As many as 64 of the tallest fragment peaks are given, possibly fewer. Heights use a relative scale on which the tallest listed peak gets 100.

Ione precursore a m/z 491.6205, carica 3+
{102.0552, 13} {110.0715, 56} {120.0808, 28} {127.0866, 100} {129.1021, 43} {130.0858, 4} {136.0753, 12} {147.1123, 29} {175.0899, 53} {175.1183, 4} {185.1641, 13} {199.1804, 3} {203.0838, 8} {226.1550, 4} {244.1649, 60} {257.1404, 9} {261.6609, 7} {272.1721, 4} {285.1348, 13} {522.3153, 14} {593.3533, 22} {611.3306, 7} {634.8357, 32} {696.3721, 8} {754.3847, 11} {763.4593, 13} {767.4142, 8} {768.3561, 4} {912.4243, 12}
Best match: HFVVAGVGIAHLPR, probability 99%
Mods: none; Molecular formula: C69H109N21O15; Precursor mass error: -1.0 ppm; Intensity explained: 31%; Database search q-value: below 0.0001; Protein: Transcriptional regulator, LysR family (PP_5249, Q88CD2); Organism: Pseudomonas putida; Observed mass: 1471.840 Da; Order taken from the database: H1-F2, V3-G6, H11-L12
Ion assignments:
m/z 110.0715: H immonium
m/z 120.0808: F immonium
m/z 593.3533: y5
m/z 522.3153: y4
m/z 285.1348: b2
m/z 763.4593: y7
m/z 257.1404: a2
m/z 767.4142: b8
m/z 261.6609: y4 2+
m/z 611.3306: b6
m/z 175.1183: y1
m/z 272.1721: y2

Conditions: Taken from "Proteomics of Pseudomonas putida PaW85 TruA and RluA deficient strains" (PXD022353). Sampled organism(s): Pseudomonas putida KT2440. Recorded for this sample: strain: PaW85 (KT2440 isogenic); material: whole cells; genotype: wild type; medium: M9 glucose + casamino acids; time: mid-log phase. Peptides were produced with trypsin as the protease. Mass spectrometer: LTQ Orbitrap XL.